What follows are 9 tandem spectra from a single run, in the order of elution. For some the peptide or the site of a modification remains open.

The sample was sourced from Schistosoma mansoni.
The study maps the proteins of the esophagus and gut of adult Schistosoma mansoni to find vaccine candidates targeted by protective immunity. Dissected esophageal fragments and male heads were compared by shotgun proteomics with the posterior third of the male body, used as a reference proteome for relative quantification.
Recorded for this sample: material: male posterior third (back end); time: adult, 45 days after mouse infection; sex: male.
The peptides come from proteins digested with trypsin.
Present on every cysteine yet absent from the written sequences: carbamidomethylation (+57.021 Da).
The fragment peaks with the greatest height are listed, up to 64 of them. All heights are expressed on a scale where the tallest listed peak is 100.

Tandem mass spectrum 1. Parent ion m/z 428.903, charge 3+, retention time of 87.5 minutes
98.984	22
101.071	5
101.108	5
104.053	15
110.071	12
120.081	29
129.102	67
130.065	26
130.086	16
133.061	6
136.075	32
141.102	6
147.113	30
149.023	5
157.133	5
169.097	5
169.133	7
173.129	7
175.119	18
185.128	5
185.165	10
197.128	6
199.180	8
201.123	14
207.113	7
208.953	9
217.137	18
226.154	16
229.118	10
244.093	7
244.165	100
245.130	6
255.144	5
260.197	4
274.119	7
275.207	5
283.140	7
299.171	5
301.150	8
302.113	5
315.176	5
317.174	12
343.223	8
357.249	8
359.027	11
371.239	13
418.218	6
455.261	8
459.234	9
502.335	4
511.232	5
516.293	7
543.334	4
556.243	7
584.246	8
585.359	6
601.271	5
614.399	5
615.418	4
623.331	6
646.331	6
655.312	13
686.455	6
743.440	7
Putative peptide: GKDWNVDLIPK, confident
Modifications: none
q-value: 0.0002
Identified fragments: 244.165 y2, 129.102 y1-H2O, 147.113 y1, 226.154 y2-H2O, 130.086 y1-NH3, 584.246 b5-NH3, 301.150 b3, 357.249 y3, 283.140 b3-H2O, 585.359 y5, 601.271 b5, 169.097 b2-NH3, 101.108 imm(K)

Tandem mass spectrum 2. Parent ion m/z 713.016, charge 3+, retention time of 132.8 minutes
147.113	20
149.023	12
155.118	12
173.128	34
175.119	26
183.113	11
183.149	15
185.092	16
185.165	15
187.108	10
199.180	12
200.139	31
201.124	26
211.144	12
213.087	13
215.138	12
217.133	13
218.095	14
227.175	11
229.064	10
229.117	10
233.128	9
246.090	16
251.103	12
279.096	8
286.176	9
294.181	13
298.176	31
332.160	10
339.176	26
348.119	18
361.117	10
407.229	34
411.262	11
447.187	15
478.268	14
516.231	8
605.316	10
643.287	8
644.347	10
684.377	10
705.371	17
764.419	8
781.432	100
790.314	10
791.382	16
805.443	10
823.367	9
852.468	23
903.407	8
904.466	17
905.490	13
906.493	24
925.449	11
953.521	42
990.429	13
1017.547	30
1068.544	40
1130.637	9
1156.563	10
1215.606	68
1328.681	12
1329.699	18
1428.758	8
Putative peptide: NMDYSVVIFDTAPTGHTLR, confident
Modifications: none
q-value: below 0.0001
Identified fragments: 781.432 y7, 1215.606 y11, 953.521 y9, 1068.544 y10, 175.119 y1, 852.468 y8, 705.371 y13-H2O++, 246.090 b2, 218.095 a2, 1328.681 y12, 361.117 b3, 684.377 y6, 229.064 b2-NH3, 286.176 int(SVV)

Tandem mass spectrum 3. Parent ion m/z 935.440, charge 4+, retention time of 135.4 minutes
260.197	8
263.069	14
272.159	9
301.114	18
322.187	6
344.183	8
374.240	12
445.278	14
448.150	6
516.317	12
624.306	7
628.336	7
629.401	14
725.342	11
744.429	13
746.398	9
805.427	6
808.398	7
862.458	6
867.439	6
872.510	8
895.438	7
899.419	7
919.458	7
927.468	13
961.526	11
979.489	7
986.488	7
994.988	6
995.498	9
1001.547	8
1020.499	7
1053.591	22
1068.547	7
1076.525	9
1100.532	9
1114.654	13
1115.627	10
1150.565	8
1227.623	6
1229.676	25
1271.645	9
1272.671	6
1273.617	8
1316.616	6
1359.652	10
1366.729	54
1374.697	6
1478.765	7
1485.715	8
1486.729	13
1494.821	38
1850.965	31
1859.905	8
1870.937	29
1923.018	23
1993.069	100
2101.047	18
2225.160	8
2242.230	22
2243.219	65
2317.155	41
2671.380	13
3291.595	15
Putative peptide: NADM[Oxidation]SEEM[Oxidation]QEDAIHIAAGAIDKHDLEKDIAANIK, confident
Modifications: oxidation on M4 and oxidation on M8
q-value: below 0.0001
Identified fragments: 1993.069 y19, 2243.219 y21, 1366.729 y12, 1494.821 y13, 1850.965 y17, 1229.676 y11, 1053.591 y20++, 301.114 b3, 3291.595 y30, 629.401 y6, 263.069 int(DM[Oxidation]), 445.278 y4, 2671.380 y25, 1114.654 y10, 744.429 y7, 374.240 y3, 516.317 y5, 961.526 y18++, 1001.547 y9, 260.197 y2, 872.510 y8, 2225.160 y21-H2O, 322.187 int(AIH), 805.427 y14++, 448.150 b4

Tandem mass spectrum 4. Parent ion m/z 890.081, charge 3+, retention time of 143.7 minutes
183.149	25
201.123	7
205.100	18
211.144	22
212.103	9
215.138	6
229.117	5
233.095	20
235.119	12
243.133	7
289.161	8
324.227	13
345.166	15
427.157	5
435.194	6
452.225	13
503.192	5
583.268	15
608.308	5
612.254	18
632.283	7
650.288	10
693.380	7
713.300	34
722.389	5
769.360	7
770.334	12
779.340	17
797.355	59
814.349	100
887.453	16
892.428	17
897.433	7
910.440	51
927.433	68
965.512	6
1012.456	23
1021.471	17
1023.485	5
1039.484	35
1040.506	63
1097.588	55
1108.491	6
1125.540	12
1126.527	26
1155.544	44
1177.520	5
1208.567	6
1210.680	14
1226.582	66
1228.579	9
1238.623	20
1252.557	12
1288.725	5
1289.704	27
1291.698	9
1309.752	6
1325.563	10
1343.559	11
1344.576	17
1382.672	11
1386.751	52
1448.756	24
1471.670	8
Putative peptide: HPQEGTFLESCGVADLITTCYGGR, fairly confident
Modifications: only the fixed ones
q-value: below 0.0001
Identified fragments: 814.349 y7, 927.433 y8, 1226.582 y11, 797.355 b7, 910.440 b8, 1155.544 y10, 1039.484 b9, 713.300 y6, 612.254 y5, 779.340 b7-H2O, 892.428 b8-H2O, 1021.471 b9-H2O, 345.166 b3-H2O, 452.225 y4, 235.119 b2, 1343.559 b12, 1382.672 y13, 650.288 b6, 1325.563 b12-H2O, 289.161 y3, 632.283 b6-H2O, 769.360 a7, 201.123 int(DL-CO), 243.133 int(LE), 215.138 int(IT), 435.194 y4-NH3, 1208.567 y11-H2O, 1023.485 y9-NH3, 229.117 int(DL)

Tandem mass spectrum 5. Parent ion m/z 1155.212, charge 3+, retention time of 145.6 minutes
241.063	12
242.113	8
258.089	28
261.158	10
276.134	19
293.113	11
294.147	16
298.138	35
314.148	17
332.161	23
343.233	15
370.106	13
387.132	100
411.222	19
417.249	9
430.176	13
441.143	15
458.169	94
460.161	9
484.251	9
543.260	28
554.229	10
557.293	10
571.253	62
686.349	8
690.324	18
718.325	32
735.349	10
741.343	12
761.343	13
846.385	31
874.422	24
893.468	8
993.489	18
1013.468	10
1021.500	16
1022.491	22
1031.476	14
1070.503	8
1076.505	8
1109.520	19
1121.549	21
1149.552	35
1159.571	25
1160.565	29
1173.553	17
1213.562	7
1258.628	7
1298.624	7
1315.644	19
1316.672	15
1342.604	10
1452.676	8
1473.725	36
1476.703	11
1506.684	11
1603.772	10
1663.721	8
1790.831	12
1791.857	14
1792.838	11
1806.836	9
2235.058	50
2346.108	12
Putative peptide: FRCPEALFQPSFLGM[Oxidation]ESAGVHETTFNSIM[Oxidation]K, tentative
Identified fragments: 1473.725 y14-CH4SO, 1149.552 b9, 1160.565 y10-CH4SO isotope, 543.260 b4-H2O, 1159.571 y10-CH4SO, 874.422 b7, 1315.644 b11-H2O, 1109.520 y20++, 690.324 y12++, 294.147 y2, 1021.500 b8, 343.233 y3-CH4SO, 761.343 b6, 1476.703 b26-H2O++, 1806.836 y17-CH4SO, 893.468 y8-CH4SO, 1213.562 y22-NH3++

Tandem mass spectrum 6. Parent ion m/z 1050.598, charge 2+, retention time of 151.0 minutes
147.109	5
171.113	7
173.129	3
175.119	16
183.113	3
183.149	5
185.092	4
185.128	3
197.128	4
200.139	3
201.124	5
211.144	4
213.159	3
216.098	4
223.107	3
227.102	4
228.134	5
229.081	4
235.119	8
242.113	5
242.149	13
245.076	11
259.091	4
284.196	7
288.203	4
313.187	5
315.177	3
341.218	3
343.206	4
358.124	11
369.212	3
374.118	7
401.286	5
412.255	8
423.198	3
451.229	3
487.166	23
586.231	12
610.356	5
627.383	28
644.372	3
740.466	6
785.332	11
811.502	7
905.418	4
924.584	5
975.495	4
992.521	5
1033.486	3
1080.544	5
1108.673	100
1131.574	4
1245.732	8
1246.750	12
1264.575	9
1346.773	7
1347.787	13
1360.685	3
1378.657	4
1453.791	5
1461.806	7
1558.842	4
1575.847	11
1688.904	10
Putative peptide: VAIQLNDTHPSLAIPELLR, confident
Modifications: none
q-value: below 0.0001
Identified fragments: 1108.673 y10, 627.383 y5, 175.119 y1, 242.149 int(IQ), 1575.847 y14, 1245.732 y11, 412.255 b4, 235.119 int(HP), 1461.806 y13, 1346.773 y12, 284.196 b3, 811.502 y7, 171.113 b2, 740.466 y6, 313.187 int(AIQ), 992.521 b9, 228.134 int(LN), 401.286 y3, 201.124 int(SL), 183.149 int(IP-CO), 610.356 y5-NH3, 924.584 y8, 288.203 y2, 211.144 int(IP), 975.495 b9-NH3, 185.092 int(PS), 227.102 int(PE), 185.128 int(AI), 423.198 int(THPS), 369.212 int(PSLA), 173.129 int(SL-CO), 183.113 int(SL-H2O), 200.139 int(LN-CO)

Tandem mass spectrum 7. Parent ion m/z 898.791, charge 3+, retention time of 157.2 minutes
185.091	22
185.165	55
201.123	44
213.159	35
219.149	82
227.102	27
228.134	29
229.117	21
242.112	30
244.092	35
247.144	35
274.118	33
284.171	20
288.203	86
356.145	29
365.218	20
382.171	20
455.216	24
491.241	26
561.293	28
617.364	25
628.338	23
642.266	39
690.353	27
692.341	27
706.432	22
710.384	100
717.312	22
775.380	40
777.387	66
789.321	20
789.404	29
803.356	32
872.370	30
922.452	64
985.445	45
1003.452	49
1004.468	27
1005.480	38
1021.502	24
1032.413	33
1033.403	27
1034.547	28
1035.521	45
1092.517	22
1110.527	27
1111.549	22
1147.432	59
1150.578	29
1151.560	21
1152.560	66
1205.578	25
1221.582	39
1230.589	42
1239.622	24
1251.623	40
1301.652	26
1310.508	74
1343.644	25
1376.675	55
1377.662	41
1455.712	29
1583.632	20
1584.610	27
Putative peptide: GVSHCYVSILNIIQGEVDPTEVHK, fairly confident
Modifications: only the fixed ones
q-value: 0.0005
Identified fragments: 710.384 y6, 1003.452 b9, 985.445 b9-H2O, 1035.521 y9-H2O, 1230.589 b11, 1221.582 y11-NH3, 803.356 b7, 872.370 b8-H2O, 1110.527 y10, 1092.517 y10-H2O, 284.171 y2

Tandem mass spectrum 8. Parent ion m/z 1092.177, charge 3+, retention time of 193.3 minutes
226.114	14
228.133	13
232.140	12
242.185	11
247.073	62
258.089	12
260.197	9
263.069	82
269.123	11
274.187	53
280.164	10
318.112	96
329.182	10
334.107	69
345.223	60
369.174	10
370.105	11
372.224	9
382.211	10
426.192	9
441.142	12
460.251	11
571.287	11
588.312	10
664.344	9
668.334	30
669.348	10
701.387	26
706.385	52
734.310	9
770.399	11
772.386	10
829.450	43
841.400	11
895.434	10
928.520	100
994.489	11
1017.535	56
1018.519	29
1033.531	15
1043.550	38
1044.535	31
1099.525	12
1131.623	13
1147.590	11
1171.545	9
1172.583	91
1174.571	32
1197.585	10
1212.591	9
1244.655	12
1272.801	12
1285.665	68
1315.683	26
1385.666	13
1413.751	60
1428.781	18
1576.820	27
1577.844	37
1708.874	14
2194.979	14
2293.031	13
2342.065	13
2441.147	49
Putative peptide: DM[Oxidation]AVGTGGIVFGDEADM[Oxidation]YKLEDVQLQDLGR, fairly confident
Modifications: oxidation on M2 and oxidation on M17
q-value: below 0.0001
Identified fragments: 928.520 y8, 1172.583 y10, 263.069 b2, 334.107 b3, 1285.665 y11, 345.223 y3, 1413.751 y12, 829.450 y7, 1043.550 y9, 1576.820 y13, 701.387 y6, 228.133 int(VQ), 232.140 y2, 571.287 y5-NH3, 242.185 int(KL), 460.251 y4, 329.182 int(AVGT), 588.312 y5, 369.174 b4-CH4SO

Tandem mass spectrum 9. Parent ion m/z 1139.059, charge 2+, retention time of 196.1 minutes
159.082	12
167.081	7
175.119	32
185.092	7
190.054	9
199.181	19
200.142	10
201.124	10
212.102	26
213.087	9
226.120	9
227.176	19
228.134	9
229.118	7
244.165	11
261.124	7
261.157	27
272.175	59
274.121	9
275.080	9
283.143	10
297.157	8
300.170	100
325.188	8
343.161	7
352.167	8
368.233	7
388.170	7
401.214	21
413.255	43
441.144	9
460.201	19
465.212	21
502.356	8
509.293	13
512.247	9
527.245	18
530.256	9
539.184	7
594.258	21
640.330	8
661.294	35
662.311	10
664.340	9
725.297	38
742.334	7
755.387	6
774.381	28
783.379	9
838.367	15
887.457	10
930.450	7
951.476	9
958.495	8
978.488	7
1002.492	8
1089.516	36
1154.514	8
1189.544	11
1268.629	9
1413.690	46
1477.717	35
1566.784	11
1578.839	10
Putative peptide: WLLLCNPNLSDLIMEGM[Oxidation]GGK, fairly confident
Modifications: oxidation on M17
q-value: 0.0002
Identified fragments: 300.170 b2, 272.175 a2, 413.255 b3, 725.297 y7, 1477.717 y14, 661.294 y7-CH4SO, 774.381 y8-CH4SO, 261.157 y3, 465.212 y5, 594.258 y6, 401.214 y5-CH4SO, 527.245 int(PNLSD), 838.367 y8, 951.476 y9, 530.256 y6-CH4SO, 783.379 b6-NH3, 640.330 int(PNLSDL), 1002.492 y10-CH4SO, 325.188 int(PNL)